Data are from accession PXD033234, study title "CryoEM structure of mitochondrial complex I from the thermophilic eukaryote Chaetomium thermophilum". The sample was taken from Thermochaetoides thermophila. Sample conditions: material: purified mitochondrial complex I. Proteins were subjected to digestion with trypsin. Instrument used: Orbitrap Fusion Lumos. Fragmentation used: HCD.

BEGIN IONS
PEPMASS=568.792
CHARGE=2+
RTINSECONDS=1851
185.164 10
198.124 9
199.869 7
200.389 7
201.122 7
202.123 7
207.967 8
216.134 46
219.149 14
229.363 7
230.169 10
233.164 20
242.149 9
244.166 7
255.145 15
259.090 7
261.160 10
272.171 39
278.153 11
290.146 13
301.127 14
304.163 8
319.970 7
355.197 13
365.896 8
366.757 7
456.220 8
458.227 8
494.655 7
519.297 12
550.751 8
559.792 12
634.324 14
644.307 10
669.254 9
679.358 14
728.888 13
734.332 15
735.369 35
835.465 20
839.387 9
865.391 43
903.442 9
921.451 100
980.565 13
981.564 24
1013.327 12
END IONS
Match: SKWTDQIMK
P(correct): 0.99
Alternatives: none in contention
Modifications: none; Theoretical neutral mass: 1135.5696 Da; Explained intensity: 36%; Bond coverage: 5 of 8; Source protein: NADH dehydrogenase [ubiquinone] flavoprotein 1, mitochondrial (CTHT_0040970, G0SA46); Location: 415-423; Species: Chaetomium thermophilum; Residues whose order the peaks leave open: S1-K2, Q6-I7, M8-K9
Assignments:
- 198.124: b2-H2O
- 216.134: b2
- 278.153: y2
- 458.227: int(TDQI)
- 519.297: y4
- 559.792: precursor-H2O^2+
- 634.324: y5
- 735.369: y6
- 903.442: y7-H2O
- 921.451: y7